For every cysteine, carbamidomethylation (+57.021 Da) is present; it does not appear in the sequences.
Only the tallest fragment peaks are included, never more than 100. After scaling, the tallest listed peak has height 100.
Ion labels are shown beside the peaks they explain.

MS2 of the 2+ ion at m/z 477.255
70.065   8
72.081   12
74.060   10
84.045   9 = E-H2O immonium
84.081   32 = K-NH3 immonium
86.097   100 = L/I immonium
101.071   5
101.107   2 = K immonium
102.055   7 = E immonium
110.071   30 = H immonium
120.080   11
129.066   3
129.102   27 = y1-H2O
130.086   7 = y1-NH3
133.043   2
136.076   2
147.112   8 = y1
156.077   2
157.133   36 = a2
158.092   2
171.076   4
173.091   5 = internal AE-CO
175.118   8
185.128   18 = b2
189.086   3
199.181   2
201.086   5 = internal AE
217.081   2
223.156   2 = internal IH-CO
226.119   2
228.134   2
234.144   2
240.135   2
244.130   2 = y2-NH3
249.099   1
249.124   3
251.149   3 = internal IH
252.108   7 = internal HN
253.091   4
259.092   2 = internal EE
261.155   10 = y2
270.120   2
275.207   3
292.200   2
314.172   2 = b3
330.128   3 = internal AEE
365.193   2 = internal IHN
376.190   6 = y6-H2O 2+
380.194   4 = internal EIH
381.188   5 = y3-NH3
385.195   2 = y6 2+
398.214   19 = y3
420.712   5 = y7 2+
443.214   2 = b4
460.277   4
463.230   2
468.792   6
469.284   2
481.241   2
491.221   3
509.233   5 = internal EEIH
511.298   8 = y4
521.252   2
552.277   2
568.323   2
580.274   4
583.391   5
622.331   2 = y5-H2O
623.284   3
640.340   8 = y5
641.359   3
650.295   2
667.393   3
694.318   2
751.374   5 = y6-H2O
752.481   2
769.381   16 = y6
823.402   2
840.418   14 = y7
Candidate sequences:
  LAEEIHNK | 0.99
PTMs: none; Molecular formula: C41H68N12O14; Explained intensity: 74%; Organism: Mytilus edulis; Order not shown by the fragments: none

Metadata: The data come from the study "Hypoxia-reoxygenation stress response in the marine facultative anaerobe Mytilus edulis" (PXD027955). The biological source of the sample is Mytilus edulis. Conditions of this sample: material: digestive gland mitochondria; extract: phosphoprotein enrichment; treatment: hypoxia-reoxygenation (10 min anoxia, 15 min reoxygenation). Protease used: trypsin. MS used: Q Exactive.